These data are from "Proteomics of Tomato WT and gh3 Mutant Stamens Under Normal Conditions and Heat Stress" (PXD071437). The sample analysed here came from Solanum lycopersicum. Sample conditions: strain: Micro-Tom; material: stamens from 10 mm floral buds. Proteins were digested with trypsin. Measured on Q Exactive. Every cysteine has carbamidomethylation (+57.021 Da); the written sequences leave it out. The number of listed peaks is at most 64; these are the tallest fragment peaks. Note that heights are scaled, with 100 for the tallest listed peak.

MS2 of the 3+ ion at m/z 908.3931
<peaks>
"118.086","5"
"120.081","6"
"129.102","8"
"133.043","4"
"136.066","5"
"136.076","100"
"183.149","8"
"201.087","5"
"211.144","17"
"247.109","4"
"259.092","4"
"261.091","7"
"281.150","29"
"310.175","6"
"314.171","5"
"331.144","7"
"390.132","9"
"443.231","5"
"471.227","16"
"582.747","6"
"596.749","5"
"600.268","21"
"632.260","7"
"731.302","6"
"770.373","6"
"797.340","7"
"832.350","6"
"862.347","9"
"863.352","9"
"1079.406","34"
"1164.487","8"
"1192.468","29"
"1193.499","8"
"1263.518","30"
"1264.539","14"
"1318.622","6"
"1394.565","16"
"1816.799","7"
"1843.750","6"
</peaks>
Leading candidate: RGSSDNGGMCGIAMQASYPLMEEYV [fairly high, 90%]
Mods: only the fixed ones; Elemental formula: C112H175N31O40S4; Calculated mass: 2722.1495 Da; Intensity explained: 81%; Bond coverage: 10 of 24; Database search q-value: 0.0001; Taxon: Solanum lycopersicum; Observed mass: 2722.157 Da; Order taken from the database: R1-G8, C10-G11, Q15-A16, S17-Y18, P19-E23
Fragment matches: 118.086 y1; 133.043 Imm-C(cam); 136.076 Imm-Y; 183.149 int PL-CO; 211.144 int PL; 259.092 int EE; 261.091 int ME; 281.150 y2; 331.144 int CGI; 390.132 int MEE; 471.227 int PLME; 596.749 b12++; 600.268 int PLMEE; 632.260 b13++; 731.302 b8; 797.340 b16++; 832.350 b17-NH3++; 862.347 b9; 863.352 b9 M+1; 1079.406 b11; 1164.487 a12; 1192.468 b12; 1263.518 b13; 1394.565 b14; 1843.750 b18